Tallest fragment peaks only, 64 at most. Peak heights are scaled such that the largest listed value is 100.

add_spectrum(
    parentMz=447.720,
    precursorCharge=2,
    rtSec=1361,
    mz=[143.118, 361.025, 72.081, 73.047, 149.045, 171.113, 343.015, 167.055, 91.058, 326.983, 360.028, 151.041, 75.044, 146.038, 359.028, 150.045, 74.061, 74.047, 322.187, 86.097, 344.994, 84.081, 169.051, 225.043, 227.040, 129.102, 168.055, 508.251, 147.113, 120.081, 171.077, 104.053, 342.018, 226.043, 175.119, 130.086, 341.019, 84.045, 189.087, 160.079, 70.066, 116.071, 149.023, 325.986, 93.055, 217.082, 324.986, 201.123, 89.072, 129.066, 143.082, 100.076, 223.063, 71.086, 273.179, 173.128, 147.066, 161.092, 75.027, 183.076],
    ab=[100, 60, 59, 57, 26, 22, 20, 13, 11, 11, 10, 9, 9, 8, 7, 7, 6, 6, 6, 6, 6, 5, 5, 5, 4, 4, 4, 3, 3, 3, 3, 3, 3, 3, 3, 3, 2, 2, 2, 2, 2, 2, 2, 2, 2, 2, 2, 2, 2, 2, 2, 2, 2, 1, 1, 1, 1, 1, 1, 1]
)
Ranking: {"AVTDGEFR": 0.95}
PTMs: none; Chemical formula: C38H59N11O14; Theoretical neutral mass: 893.4243 Da; Backbone bonds with an ion: 4 of 7; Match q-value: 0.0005; Observed mass: 893.425 Da; Residues the ladder does not order: A1-V2, T3-D4, G5-E6
Peak labels:
143.12: a2
72.08: V immonium
171.11: b2
74.06: T immonium
322.19: y2
508.25: y4
120.08: F immonium
175.12: y1
84.05: E-H2O immonium

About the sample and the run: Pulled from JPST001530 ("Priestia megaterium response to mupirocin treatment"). The biological source of the sample is Priestia megaterium NBRC 15308 = ATCC 14581. Recorded for this sample: strain: NBRC 15308 (ATCC 14581). The digesting enzyme was trypsin. Acquisition was done on Q Exactive.